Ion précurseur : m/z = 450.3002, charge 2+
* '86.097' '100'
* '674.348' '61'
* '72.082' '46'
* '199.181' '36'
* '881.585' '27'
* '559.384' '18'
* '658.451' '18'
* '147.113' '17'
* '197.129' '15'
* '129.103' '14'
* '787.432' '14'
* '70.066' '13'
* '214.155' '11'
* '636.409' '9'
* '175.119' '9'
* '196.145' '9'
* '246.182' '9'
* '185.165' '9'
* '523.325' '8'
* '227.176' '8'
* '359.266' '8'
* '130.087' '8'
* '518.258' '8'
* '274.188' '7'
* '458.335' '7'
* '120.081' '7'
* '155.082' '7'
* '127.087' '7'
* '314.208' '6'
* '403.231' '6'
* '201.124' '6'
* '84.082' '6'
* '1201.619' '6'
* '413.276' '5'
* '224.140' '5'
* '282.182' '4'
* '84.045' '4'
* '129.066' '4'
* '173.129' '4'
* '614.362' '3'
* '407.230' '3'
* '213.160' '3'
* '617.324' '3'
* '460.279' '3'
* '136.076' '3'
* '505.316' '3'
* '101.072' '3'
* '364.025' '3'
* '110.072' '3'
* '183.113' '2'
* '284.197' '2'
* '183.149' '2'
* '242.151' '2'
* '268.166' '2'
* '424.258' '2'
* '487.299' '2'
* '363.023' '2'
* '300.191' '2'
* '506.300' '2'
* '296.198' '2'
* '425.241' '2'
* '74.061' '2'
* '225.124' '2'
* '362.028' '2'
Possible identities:
1. QIVTVLVK - 0.99
Mods: none | Formula: C42H78N10O11 | Calculated monoisotopic mass: 898.5852 Da | Mass error: +0.8 ppm | Species: Enterobacter cloacae | Precursor neutral mass: 898.586 Da
Fragment assignments: 86.10 imm(L/I) | 72.08 imm(V) | 559.38 y5 | 658.45 y6 | 147.11 y1 | 129.10 y1-H2O | 214.16 a2 | 636.41 b6-H2O | 246.18 y2 | 185.17 int(IV-CO) | 523.33 b5-H2O | 359.27 y3 | 130.09 y1-NH3 | 458.34 y4 | 314.21 int(IVT) | 201.12 int(VT) | 84.08 imm(K-NH3) | 413.28 int(IVTV) | 224.14 b2-H2O | 282.18 int(VTV-H2O) | 84.05 imm(Q-NH3) | 173.13 int(VT-CO) | 213.16 int(IV) | 101.07 a1 | 183.11 int(VT-H2O) | 242.15 b2 | 424.26 b4-H2O | 300.19 int(VTV) | 296.20 int(IVT-H2O) | 425.24 b4-NH3 | 74.06 imm(T) | 225.12 b2-NH3

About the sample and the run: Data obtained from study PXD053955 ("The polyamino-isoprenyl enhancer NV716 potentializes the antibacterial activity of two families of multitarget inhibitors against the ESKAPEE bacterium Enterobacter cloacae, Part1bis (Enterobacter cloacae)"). Source species: Enterobacter cloacae. Conditions of this sample: strain: ATCC 23355; material: cell lysate; extract: streptavidin enrichment of click-labelled proteins. Protease: trypsin. The peptides were measured on Q Exactive Plus. Note that fragments of known charge are reported as if singly charged.